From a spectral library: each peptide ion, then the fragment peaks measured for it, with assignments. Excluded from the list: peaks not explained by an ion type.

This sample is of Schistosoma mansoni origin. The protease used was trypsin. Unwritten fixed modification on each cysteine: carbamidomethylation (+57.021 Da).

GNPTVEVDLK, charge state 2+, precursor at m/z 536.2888
84.081	37	immonium K-17
86.097	92	immonium L/I
102.055	7	immonium E
129.102	66	y1-18
130.086	29	y1-17
144.077	9	a2
147.112	63	y1
155.045	42	b2-17
172.071	32	b2
242.186	13	y2-18
252.097	13	b3-17
260.196	100	y2
280.165	19	internal-PTV-18
298.175	9	internal-PTV
326.135	17	internal-EVD-18
330.165	12	internal-TVE
344.144	20	internal-EVD
375.222	33	y3
427.219	33	internal-PTVE
443.212	13	internal-VEVD
474.291	24	y4
585.323	9	y5-18
603.334	40	y5
641.314	27	internal-PTVEVD
702.401	44	y6
803.450	62	y7
900.498	37	y8
Match confidence: high, 99%

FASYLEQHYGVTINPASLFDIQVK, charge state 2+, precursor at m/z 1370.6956
200.139	15	internal-IN-28
201.123	17	internal-VT
212.103	20	internal-NP
219.113	23	b2
228.135	32	internal-IN
242.150	39	internal-IQ
246.181	39	y2
263.103	12	internal-FD
283.142	16	internal-NPA
288.135	13	b3-18
306.144	21	b3
341.219	12	internal-IQV
356.231	22	y3-18
357.214	52	y3-17
374.241	26	y3
487.326	50	y4
516.282	18	internal-PASLF
564.275	16	b5-18
582.299	16	b5
602.353	29	y5
631.310	51	internal-PASLFD
711.331	18	b6
746.365	20	b13-18^2
749.423	23	y6
812.401	16	b14^2
839.389	24	b7
948.454	23	a8
949.527	23	y8
958.444	15	b8-18
976.458	100	b8
1111.525	18	a9
1117.628	60	y10
1139.519	25	b9
1196.535	48	b10
1295.613	25	b11
1378.642	18	b12-18
1379.655	23	b12-18 M+1
1492.730	22	b13-17
1623.778	65	b14
1883.981	19	y17-18
1902.011	43	y17
Match confidence: high, 99%